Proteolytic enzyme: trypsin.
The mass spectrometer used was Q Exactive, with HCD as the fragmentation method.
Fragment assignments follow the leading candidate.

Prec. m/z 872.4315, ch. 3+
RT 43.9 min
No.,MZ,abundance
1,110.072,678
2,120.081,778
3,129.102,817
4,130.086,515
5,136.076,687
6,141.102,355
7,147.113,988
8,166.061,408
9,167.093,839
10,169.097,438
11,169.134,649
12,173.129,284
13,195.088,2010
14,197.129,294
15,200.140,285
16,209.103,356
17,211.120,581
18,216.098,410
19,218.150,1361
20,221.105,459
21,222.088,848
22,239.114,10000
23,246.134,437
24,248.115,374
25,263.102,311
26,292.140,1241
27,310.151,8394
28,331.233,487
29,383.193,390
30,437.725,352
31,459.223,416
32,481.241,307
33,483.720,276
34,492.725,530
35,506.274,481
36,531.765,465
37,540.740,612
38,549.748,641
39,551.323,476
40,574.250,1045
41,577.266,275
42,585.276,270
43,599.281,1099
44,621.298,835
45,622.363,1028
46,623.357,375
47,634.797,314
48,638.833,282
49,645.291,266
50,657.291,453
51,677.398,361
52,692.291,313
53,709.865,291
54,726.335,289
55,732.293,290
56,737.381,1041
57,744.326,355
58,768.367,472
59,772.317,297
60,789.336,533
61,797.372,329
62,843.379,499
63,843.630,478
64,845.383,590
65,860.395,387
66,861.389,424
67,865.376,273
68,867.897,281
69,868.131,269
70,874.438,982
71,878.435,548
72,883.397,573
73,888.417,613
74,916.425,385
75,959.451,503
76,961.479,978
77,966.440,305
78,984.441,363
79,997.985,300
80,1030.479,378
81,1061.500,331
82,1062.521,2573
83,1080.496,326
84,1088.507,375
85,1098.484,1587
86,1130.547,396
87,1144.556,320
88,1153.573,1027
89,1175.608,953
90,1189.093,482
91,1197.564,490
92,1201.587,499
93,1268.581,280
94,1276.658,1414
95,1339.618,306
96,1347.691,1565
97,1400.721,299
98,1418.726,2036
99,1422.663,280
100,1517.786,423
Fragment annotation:
- y1 +K, 147.113
- y2 +A, 218.150
- y3 +I, 331.233
- y5 +GY, 551.323
- y6 +A, 622.363
- y7 +D, 737.381
- y8 +H, 874.438
- y8²⁺, 437.725
- y9 +S, 961.479
- y9²⁺, 481.241
- y10 +T, 1062.521
- y10²⁺, 531.765
- y11 +I, 1175.608
- y12 +T, 1276.658
- y12²⁺, 638.833
- y13 +A, 1347.691
- y14 +A, 1418.726
- y14²⁺, 709.865
- y15 +V, 1517.786
- y19²⁺, 997.985
- y22²⁺ +PVD, 1153.573
- y23²⁺ +A, 1189.093
- b2 +TH, 239.114
- b3 +A, 310.151
- b5 +PV, 506.274
- b6 +D, 621.298
- b7 +F, 768.367
- b8 +D, 883.397
- b9 +T, 984.441
- b9²⁺, 492.725
- b10 +N, 1098.484
- b10²⁺, 549.748
- b11 +V, 1197.564
- b11²⁺, 599.281
- b12 +A, 1268.581
- b12²⁺, 634.797
- b13 +A, 1339.618
- b21²⁺, 1061.500
- y1-H2O, 129.102
- y1-NH3, 130.086
- y2-H2O, 200.140
- y14-H2O, 1400.721
- y22-H2O²⁺, 1144.556
- b2-H2O, 221.105
- b3-H2O, 292.140
- b8-H2O, 865.376
- b9-H2O, 966.440
- b9-H2O²⁺, 483.720
- b10-H2O²⁺, 540.740
- b14-H2O, 1422.663
- a2, 211.120
- internal-AP-CO, 141.102
- internal-AP, 169.097
- internal-PV-CO, 169.134
- internal-PV, 197.129
- internal-HA, 209.103
- internal-TN, 216.098
- internal-DF, 263.102
- internal-APVD, 383.193
- internal-PVDF, 459.223
- internal-PVDFD, 574.250
- H immonium, 110.072
- F immonium, 120.081
- Y immonium, 136.076
Proposed sequence: THAPVDFDTNVAATITSHDAGYIAK
Probability correct: 99%
PTMs: none
Explained intensity: 78%
Bonds covered: 22 of 24
Measured neutral mass: 2614.273 Da
Order not shown by the fragments: T1-H2, P4-V5